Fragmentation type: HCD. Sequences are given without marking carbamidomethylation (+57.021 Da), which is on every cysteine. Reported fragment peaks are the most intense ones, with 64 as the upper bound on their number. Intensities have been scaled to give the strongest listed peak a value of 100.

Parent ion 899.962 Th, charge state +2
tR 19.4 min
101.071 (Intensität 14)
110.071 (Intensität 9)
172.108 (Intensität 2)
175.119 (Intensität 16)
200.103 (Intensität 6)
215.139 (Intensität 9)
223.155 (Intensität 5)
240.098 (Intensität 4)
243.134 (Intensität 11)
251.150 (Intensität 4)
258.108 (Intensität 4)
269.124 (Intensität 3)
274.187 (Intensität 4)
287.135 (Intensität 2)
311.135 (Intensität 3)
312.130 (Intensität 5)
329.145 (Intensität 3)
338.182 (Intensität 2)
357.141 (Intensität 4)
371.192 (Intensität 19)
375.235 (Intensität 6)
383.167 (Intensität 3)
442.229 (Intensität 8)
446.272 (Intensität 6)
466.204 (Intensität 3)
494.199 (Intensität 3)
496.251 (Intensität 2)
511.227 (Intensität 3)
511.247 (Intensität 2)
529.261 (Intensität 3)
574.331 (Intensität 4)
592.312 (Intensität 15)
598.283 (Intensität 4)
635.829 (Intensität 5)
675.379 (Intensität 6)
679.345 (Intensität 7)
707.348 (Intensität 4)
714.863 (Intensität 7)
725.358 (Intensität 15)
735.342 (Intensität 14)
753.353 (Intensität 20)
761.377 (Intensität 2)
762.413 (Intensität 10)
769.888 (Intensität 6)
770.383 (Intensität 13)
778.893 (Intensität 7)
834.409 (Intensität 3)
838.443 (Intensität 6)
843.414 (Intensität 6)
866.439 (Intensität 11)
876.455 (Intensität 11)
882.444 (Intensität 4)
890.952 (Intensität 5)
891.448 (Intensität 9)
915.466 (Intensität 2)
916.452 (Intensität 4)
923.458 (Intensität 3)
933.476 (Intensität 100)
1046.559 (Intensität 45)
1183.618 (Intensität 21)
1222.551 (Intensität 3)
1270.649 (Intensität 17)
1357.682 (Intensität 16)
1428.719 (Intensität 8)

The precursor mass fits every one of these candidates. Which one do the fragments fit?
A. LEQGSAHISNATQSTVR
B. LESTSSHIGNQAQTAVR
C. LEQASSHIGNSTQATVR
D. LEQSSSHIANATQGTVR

LEQASSHIGNSTQATVR, candidate C.

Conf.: 0.99
What each peak is:
175.119 y1
274.187 y2
375.235 y3
446.272 y4
574.331 y5
675.379 y6
762.413 y7
876.455 y8
933.476 y9
1046.559 y10
1183.618 y11
592.312 y11++
1270.649 y12
635.829 y12++
1357.682 y13
679.345 y13++
1428.719 y14
714.863 y14++
778.893 y15++
843.414 y16++
243.134 b2
371.192 b3
442.229 b4
529.261 b5
753.353 b7
866.439 b8
923.458 b9
915.466 y9-H2O
916.452 y9-NH3
769.888 y15-H2O++
770.383 y15-NH3++
834.409 y16-H2O++
511.247 b5-H2O
598.283 b6-H2O
735.342 b7-H2O
215.139 a2
725.358 a7
838.443 a8
890.952 precursor-H2O++
891.448 precursor-NH3++
172.108 internal-QA-CO
200.103 internal-QA
223.155 internal-HI-CO
240.098 internal-EQ-H2O
251.150 internal-HI
258.108 internal-EQ
269.124 internal-QAS-H2O
287.135 internal-QAS
311.135 internal-EQA-H2O
312.130 internal-SSH
329.145 internal-EQA
338.182 internal-SHI
383.167 internal-ASSH
101.071 immonium Q
110.071 immonium H